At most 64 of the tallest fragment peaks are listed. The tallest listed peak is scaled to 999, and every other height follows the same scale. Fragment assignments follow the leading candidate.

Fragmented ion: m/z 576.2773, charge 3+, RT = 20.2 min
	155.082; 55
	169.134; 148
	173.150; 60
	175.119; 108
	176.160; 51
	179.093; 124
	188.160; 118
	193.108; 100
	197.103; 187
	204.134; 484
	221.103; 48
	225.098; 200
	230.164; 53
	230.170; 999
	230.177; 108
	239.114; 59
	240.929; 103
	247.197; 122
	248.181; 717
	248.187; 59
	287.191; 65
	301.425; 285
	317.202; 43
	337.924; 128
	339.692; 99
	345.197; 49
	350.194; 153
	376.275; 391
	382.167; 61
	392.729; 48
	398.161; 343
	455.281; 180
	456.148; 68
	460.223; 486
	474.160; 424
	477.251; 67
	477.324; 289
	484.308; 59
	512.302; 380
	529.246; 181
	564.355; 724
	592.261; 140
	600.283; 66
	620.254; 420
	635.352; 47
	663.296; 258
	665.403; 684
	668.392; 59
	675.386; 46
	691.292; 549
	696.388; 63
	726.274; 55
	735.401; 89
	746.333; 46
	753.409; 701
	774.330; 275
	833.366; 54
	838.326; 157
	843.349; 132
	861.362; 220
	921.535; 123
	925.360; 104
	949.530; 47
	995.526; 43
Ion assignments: 376.275 = y1 +K(tmt) | 477.324 = y2 +T | 564.355 = y3 +S | 665.403 = y4 +T | 345.197 = b1 +(tmt)-D | 460.223 = b2 +D | 620.254 = b3 +C(cam) | 691.292 = b4 +A | 838.326 = b5 +M(ox) | 925.360 = b6 +S | 392.729 = y5-H2O++ | 774.330 = b5-CH4SO | 861.362 = b6-CH4SO | 317.202 = a1 | 592.261 = a3 | 663.296 = a4 | 230.170 = tag ion
Candidate peptides:
1. (tmt)-DDC(cam)AM(ox)SHTSTK(tmt) (99%)
Molecular formula: C63[13C]8H117N17[15N]2O26S2; Monoisotopic mass: 1725.8068 Da; Precursor mass error: +1.9 ppm; Share of listed intensity explained: 46%; Source protein: Disks large-associated protein 2 (Dlgap2, Q8BJ42); Organism: Mus musculus

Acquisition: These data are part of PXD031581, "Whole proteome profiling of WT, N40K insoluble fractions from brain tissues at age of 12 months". Taxonomy: Mus musculus. Sample details: run type: fraction series; material: hippocampus; time: 12 months of age; extract: RIPA-insoluble fraction (8 M urea, 2% SDS); tmt mix: wild type and N40K transgenic; fraction: 25. Protease used: trypsin. The instrument in this experiment was Q Exactive HF; ions were fragmented by HCD.